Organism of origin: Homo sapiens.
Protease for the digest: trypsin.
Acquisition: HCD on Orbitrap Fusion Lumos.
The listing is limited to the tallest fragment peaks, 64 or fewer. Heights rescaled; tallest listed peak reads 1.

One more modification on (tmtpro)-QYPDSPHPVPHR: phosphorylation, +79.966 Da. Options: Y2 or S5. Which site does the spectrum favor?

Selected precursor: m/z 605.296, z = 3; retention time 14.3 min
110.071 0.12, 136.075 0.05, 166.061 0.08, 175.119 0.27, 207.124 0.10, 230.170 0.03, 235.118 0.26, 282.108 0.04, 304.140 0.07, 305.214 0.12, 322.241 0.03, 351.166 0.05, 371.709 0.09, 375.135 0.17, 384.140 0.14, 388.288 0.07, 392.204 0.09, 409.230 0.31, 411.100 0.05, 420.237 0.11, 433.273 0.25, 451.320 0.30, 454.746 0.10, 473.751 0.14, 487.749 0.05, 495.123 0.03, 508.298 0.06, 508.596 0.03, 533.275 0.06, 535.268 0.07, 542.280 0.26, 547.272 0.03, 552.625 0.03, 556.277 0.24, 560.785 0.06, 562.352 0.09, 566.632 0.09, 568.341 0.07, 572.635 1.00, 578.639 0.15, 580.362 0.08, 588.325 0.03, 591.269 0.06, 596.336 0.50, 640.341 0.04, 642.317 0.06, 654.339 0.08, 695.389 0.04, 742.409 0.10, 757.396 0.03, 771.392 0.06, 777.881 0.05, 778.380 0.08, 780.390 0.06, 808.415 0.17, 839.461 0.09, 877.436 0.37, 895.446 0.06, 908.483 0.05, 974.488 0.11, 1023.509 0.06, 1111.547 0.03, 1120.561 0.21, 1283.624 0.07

Modification site S5, peptide (tmtpro)-QYPDS(ph)PHPVPHR. The modification must be on S5, not on Y2, to fit b2 at 596.336 and b4 at 808.415.

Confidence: 0.99
Matched peaks: 110.071 is imm H, 136.075 is imm Y, 175.119 is y1, 207.124 is internal-PH-CO, 235.118 is internal-PH, 305.214 is cleaved tag, 371.709 is y6++, 392.204 is y3-NH3, 409.230 is y3, 420.237 is y7++, 433.273 is b1, 454.746 is y8-H3PO4++, 508.298 is y4, 556.277 is b7-H3PO4++, 560.785 is y10-H3PO4++, 568.341 is a2, 572.635 is precursor-H3PO4+++, 588.325 is y5-NH3, 596.336 is b2, 642.317 is y11-H3PO4++, 654.339 is b9-H3PO4++, 742.409 is y6, 771.392 is b11-H3PO4++, 808.415 is b4, 839.461 is y7, 877.436 is b5-H3PO4, 908.483 is y8-H3PO4, 974.488 is b6-H3PO4, 1023.509 is y9-H3PO4, 1111.547 is b7-H3PO4, 1120.561 is y10-H3PO4, 1283.624 is y11-H3PO4